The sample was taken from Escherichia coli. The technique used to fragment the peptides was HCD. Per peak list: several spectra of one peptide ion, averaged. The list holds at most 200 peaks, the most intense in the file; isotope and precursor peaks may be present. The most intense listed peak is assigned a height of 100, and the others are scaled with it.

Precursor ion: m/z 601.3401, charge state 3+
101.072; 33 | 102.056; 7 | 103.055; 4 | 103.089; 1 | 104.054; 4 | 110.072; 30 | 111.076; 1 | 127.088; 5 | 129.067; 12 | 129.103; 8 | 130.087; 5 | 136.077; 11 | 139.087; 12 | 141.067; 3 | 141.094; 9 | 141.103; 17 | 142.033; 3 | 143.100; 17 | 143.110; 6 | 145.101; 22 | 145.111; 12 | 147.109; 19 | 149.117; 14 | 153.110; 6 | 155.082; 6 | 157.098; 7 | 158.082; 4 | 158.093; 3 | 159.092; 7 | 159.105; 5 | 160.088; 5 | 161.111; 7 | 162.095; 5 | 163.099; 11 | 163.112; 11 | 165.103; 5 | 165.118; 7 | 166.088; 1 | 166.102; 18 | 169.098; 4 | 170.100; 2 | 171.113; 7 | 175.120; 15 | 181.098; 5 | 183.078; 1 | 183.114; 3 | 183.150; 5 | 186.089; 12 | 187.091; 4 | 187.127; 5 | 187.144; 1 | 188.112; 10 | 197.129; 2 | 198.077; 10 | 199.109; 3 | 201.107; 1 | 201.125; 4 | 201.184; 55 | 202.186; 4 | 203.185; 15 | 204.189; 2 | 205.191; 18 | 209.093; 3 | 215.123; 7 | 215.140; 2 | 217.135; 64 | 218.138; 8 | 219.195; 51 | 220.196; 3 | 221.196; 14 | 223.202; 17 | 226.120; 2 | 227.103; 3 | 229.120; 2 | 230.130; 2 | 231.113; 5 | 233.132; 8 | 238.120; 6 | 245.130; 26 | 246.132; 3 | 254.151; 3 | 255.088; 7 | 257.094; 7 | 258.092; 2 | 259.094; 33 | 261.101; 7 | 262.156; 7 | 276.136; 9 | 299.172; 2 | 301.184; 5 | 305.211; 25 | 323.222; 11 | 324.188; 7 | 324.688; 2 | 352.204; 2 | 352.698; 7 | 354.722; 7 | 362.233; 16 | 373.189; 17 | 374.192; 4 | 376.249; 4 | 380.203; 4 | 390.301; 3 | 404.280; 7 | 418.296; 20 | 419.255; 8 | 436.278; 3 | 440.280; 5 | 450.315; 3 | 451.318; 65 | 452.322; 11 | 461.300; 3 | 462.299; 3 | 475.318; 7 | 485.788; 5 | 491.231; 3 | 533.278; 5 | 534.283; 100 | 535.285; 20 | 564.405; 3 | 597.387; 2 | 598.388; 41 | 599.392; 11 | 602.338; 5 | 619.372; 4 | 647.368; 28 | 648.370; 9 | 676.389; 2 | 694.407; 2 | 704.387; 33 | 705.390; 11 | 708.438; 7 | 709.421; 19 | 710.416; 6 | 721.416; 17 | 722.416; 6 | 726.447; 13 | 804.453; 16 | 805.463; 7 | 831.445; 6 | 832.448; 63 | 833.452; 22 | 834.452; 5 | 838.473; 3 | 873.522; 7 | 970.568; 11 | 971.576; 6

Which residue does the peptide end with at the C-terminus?
K, that is, lysine.

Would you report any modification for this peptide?
Yes. The peptide carries the following: an iTRAQ 8-plex tag on the N-terminus and an iTRAQ 8-plex tag on K11.

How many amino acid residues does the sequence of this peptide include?
11 residues.

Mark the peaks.
451.318 is y1, 598.388 is y2, 726.447 is y3, 873.522 is y4, 970.568 is y5, 485.788 is y5++, 362.233 is b1, 419.255 is b2, 534.283 is b3, 647.368 is b4, 704.387 is b5, 832.448 is b6, 708.438 is y3-H2O, 709.421 is y3-NH3, 619.372 is a4, 676.389 is a5, 804.453 is a6, 299.172 is LGQ internal, 373.189 is QPF internal, 101.072 is Imm-Q, 305.211 is tag ion, 374.192 is QPF internal M+1, 452.322 is y1 M+1, 535.285 is b3 M+1, 599.392 is y2 M+1, 648.370 is b4 M+1, 705.390 is b5 M+1, 710.416 is y3-NH3 M+1, 805.463 is a6 M+1, 833.452 is b6 M+1, 834.452 is b6 M+2, 971.576 is y5 M+1

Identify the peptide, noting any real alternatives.
[+304.2054]-GGDLGQPFQFK[+304.2054]
Probability correct: 0.99
Next best: none

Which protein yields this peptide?
Nucleotide-binding protein YajQ (yajQ, P0A8E7), residues 149 to 159.

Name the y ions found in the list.
y1, y2, y3, y4 and y5.

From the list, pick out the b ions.
b1, b2, b3, b4, b5 and b6.

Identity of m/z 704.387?
What appears at m/z 704.387 is b5, namely the first 5 residues (GGDLG), charge 1+.